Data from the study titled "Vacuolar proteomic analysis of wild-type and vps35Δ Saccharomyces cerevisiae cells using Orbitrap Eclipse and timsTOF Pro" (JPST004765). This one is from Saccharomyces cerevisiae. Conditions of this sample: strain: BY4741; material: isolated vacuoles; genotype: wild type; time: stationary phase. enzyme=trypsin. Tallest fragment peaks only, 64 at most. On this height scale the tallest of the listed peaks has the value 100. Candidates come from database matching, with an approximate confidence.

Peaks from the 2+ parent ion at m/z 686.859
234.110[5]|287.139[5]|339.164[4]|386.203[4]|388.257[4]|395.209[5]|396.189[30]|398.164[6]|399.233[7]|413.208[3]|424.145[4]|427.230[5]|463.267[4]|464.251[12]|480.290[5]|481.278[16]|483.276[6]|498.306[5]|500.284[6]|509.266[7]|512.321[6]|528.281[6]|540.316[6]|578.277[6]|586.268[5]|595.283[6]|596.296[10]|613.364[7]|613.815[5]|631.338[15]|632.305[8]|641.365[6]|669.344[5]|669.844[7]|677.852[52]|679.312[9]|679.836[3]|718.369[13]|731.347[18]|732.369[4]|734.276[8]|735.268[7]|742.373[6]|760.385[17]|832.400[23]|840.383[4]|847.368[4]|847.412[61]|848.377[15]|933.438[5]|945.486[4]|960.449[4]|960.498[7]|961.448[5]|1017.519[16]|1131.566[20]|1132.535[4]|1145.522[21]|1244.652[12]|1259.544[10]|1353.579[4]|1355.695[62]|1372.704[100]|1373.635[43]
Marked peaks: 388.257: y3 +LQK; 631.338: y5 +DQ; 760.385: y6 +E; 847.412: y7 +S; 960.498: y8 +I; 1017.519: y9 +G; 509.266: y9^2; 1131.566: y10 +N; 1244.652: y11 +L; 413.208: b4; 742.373: b7 +ISE; 498.306: y4-H2O; 613.815: y11-H2O^2; 339.164: b3-NH3; 395.209: b4-H2O; 396.189: b4-NH3; 596.296: b6-NH3; 840.383: b8-NH3; 677.852: precursor-H2O^2; 1372.704: precursor
ID: QLNGISEDQLQK
Posterior probability: 99%
Mods: none; Formula: C57H97N17O22; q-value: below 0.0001; Protein match: Uncharacterized protein YMR209C (YMR209C, Q03648); Residues: 112-123; Organism: Saccharomyces cerevisiae; Residues the ladder does not order: D8-Q9, L10-K12